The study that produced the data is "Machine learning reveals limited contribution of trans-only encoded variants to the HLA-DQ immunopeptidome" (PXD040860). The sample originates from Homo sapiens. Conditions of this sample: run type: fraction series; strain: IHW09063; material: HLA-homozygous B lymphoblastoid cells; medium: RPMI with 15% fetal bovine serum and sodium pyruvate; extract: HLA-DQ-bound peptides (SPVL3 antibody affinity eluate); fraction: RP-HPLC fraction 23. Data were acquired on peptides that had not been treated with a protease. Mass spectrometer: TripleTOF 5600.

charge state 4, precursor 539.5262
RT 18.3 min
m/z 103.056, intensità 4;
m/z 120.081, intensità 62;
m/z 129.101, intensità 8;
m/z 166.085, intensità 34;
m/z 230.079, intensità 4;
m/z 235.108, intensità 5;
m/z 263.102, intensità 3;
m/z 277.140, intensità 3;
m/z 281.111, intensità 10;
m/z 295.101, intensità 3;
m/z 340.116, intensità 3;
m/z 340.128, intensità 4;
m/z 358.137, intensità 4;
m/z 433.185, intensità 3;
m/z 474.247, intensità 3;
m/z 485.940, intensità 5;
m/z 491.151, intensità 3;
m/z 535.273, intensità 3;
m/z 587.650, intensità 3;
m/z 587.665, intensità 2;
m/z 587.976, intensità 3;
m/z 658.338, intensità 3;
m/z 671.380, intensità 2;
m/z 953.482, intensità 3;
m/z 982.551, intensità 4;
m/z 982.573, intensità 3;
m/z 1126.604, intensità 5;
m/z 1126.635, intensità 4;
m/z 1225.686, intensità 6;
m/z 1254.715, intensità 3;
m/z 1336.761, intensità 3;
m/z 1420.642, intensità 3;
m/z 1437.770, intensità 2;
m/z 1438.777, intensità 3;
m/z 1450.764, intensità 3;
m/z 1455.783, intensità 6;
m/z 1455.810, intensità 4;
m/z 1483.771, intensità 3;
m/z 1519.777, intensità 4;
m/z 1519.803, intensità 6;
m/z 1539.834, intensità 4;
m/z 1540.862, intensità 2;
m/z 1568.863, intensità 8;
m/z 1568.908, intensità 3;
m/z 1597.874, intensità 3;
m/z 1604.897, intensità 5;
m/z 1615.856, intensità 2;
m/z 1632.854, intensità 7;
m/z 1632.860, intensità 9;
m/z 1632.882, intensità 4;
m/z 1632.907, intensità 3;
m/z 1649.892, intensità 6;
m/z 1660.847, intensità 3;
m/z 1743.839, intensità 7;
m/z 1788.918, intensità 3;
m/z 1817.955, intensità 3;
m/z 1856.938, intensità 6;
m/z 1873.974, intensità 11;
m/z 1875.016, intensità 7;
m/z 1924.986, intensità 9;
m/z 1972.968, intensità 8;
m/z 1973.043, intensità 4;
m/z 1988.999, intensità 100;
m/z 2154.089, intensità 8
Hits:
1. NSKFHRVIKDFM[Oxidation]IQGGDF, 90%
Molecular formula: C97H147N27O27S | Precursor error: +3.5 ppm | Explained intensity: 39% | Species: Homo sapiens | Precursor neutral mass: 2154.076 Da | Stretches of unproven order: N1-I8, K9-D10, F11-M12
Explained peaks: 120.081 F immonium; 166.085 y(1); 230.079 internal-GGD; 263.102 y(2)-H2O; 281.111 y(2); 358.137 internal-QGGD; 535.273 p-NH3++++; 587.650 b(14)+++; 587.976 b(14)+++ isotope; 982.551 b(8); 1225.686 b(10); 1455.783 b(12)-CH4SO; 1519.777 b(12); 1568.863 b(13)-CH4SO; 1615.856 b(13)-NH3; 1632.860 b(13); 1660.847 y(14)-H2O; 1817.955 b(15); 1856.938 b(16)-H2O; 1972.968 b(17)-NH3